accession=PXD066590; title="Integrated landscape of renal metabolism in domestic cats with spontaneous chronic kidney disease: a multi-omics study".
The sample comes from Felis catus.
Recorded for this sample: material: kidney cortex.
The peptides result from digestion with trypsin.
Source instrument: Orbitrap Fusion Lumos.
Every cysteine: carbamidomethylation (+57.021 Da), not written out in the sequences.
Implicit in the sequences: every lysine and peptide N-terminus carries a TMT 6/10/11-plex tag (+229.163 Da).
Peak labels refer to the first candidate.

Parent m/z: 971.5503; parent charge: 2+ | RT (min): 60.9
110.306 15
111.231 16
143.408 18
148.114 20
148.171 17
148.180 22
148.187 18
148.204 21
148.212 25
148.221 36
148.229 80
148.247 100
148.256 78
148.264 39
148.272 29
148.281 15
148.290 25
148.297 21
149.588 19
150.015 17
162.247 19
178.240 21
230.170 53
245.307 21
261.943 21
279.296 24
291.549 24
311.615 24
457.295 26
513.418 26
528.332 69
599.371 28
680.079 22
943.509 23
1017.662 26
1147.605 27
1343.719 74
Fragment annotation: {"1147.605": "y10", "1343.719": "y12 +PV", "457.295": "b3 +AGV", "528.332": "b4 +A", "599.371": "b5 +A", "230.170": "tag ion"}
Possible sequences: {"AGVAAPVTQVTVQSTQR": 0.90}
Modified residues: only the fixed ones; Theoretical neutral mass: 1941.0846 Da; Mass error: +0.7 ppm; Matched intensity: 24%; Bonds covered: 4 of 16; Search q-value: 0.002; Residues the ladder does not order: A1-V3, P6-V7, T8-R17